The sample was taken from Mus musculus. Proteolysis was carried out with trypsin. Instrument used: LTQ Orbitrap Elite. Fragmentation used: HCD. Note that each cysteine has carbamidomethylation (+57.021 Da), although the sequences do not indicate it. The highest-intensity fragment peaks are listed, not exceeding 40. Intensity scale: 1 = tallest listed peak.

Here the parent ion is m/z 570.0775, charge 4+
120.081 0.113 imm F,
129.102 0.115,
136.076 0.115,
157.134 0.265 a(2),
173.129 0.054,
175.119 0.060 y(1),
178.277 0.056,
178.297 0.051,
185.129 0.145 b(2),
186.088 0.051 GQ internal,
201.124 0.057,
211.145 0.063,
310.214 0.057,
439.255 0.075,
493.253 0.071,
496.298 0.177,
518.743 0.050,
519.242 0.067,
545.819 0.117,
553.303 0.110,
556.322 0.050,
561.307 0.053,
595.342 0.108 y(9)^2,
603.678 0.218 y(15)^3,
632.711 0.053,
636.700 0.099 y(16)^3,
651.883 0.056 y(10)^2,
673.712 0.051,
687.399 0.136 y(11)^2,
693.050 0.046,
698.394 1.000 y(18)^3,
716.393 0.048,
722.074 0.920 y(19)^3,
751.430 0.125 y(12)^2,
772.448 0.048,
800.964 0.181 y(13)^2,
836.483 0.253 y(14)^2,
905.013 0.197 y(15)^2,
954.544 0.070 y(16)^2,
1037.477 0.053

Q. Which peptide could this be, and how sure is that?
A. LAGQVHAVQALVQLFLERER
P(correct): 99%

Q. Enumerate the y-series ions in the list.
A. y1, y9, y10, y11, y12, y13, y14, y15, y16, y18 and y19.